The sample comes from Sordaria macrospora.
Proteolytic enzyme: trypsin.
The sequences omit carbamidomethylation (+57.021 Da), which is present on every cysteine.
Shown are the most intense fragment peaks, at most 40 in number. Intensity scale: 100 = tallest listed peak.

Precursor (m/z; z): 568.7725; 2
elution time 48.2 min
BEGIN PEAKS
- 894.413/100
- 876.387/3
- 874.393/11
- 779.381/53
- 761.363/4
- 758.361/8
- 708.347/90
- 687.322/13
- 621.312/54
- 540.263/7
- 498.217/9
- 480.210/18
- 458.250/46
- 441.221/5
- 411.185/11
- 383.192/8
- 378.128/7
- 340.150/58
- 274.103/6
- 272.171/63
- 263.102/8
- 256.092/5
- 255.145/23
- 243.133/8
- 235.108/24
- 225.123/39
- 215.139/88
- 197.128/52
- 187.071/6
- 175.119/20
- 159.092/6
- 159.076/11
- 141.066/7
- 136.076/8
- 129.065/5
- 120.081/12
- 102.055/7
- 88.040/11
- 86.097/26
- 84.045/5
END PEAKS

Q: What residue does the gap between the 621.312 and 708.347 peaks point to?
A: Difference 87.035, in line with serine (S) (residue mass 87.032).

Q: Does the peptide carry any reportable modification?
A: No, none to report.

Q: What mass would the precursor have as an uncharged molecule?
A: The calculation (m/z − 1.00728) × 2 returns 1135.530 Da.

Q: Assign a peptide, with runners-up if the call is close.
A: ELDASYWPR
Posterior probability: 0.99

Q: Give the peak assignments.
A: y7 = 894.413, y5 = 708.347, a2 = 215.139, y2 = 272.171, b3-H2O = 340.150, y4 = 621.312, y6 = 779.381, y3 = 458.250, b2-H2O = 225.123, imm(L/I) = 86.097, y2-NH3 = 255.145, y1 = 175.119, b4-H2O = 411.185, imm(D) = 88.040, internal AS = 159.076, b5-H2O = 498.217, b2 = 243.133, imm(Y) = 136.076, a1 = 102.055, internal AS-H2O = 141.066, internal DA = 187.071, internal DAS = 274.103, imm(W) = 159.092, imm(E-H2O) = 84.045, y3-NH3 = 441.221, internal DAS-H2O = 256.092

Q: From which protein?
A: CS domain-containing protein (SMACR_02474, A0A8S8ZKS4), residues 93 to 101.

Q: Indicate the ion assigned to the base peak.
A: Identity of m/z 894.413: y7 - the last 7 residues (DASYWPR), charge 1+.

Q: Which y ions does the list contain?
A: y1, y2, y3, y4, y5, y6 and y7.

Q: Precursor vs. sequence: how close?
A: m/z (calc) = 568.7722; error = +0.5 ppm.